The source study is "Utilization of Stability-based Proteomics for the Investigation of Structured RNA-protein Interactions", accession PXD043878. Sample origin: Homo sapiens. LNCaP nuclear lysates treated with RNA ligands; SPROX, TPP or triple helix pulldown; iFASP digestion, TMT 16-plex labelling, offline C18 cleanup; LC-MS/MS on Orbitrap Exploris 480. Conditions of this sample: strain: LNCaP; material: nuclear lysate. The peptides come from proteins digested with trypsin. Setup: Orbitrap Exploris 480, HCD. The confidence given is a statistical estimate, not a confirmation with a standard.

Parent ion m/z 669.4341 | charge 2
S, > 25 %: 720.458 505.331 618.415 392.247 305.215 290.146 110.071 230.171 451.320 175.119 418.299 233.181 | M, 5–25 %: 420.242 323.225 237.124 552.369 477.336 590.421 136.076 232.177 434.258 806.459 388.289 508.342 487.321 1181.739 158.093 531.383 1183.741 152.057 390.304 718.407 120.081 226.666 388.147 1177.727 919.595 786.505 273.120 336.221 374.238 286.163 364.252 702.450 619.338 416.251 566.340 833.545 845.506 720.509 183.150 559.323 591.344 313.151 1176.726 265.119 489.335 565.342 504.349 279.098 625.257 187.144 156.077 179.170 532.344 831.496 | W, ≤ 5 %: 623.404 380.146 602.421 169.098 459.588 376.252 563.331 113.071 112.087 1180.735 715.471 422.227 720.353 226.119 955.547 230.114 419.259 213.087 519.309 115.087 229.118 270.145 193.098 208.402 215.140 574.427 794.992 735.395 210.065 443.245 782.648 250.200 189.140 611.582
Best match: (+304.21)-SLLPATK(+304.21) (99%)
Formula: C49[13C]14H110N10[15N]4O16; Calculated mass: 1336.8575 Da; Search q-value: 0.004; Protein: Acetyl-CoA acetyltransferase, mitochondrial (ACAT1, P24752); Residues: 60-66; Termini: one end was not made by the enzyme; Order taken from the database: none
Peak labels:
ion	m/z
int PAT	270.15
intact tag	305.22
a1	364.25
b1	392.25
y1	451.32
a2	477.34
b2-H2O	487.32
b2	505.33
y2	552.37
a3	590.42
b3	618.42
y3	623.40
y4-H2O	702.45
b4	715.47
y4	720.46
b5	786.51
y5	833.55